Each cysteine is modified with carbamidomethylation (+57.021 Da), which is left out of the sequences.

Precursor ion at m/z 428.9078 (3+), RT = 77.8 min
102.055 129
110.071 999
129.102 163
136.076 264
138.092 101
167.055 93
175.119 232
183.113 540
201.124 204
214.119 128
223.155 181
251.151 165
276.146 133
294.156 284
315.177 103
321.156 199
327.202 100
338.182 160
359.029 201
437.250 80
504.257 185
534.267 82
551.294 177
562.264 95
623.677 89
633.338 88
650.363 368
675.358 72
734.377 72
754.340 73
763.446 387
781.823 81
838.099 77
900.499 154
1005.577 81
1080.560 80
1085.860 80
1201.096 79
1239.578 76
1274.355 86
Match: EVGVHLVNVYR (near certain, 99%)
Precursor mass error: +2.3 ppm; Intensity explained: 66%; Cleavages seen: 7 of 10; Observed mass: 1283.702 Da
Peak identities:
102.055 129 a1+
110.071 999 Imm-H
129.102 163 ?
136.076 264 Imm-Y
138.092 101 ?
167.055 93 ?
175.119 232 y1+
183.113 540 ?
201.124 204 a2+
214.119 128 int VN
223.155 181 int HL-CO
251.151 165 int HL
276.146 133 ?
294.156 284 int GVH
315.177 103 ?
321.156 199 y2-NH3+
327.202 100 int LVN
338.182 160 y2+
359.029 201 ?
437.250 80 y3+
504.257 185 b5-H2O+
534.267 82 y4-NH3+
551.294 177 y4+
562.264 95 ?
623.677 89 ?
633.338 88 y5-NH3+
650.363 368 y5+
675.358 72 ?
734.377 72 ?
754.340 73 ?
763.446 387 y6+
781.823 81 ?
838.099 77 ?
900.499 154 y7+
1005.577 81 ?
1080.560 80 ?
1085.860 80 ?
1201.096 79 ?
1239.578 76 ?
1274.355 86 ?

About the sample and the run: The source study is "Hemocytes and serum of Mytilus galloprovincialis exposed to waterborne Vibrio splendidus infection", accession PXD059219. The sample was taken from Mytilus galloprovincialis. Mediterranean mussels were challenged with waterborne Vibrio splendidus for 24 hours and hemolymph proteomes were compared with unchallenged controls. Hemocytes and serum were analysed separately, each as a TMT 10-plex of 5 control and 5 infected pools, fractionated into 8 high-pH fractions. Recorded for this sample: run type: fraction series; material: hemocytes; tmt mix: 5 control and 5 Vibrio splendidus infected pools; fraction: high pH fraction 2. Digestion enzyme: trypsin. Instrument for these spectra: LTQ Orbitrap Elite.